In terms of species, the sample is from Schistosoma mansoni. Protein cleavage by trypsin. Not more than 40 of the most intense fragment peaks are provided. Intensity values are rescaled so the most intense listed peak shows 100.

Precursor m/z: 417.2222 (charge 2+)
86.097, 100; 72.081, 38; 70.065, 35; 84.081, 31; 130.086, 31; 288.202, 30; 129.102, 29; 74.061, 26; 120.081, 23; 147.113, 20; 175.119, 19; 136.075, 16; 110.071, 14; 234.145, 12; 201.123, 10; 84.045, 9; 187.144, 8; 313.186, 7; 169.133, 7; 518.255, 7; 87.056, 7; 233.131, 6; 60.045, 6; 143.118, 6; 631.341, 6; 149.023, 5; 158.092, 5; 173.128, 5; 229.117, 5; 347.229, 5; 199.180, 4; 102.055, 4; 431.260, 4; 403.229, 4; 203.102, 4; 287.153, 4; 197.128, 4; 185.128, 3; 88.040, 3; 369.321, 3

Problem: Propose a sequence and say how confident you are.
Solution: TTIDDLR
Confidence: confident, 99%
Other candidates: none found

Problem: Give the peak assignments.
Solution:
- a1, 74.06
- Imm-L/I, 86.10
- Imm-D, 88.04
- y1-17, 158.09
- y1, 175.12
- b2, 203.10
- y2, 288.20
- y3, 403.23
- y4, 518.26
- y5, 631.34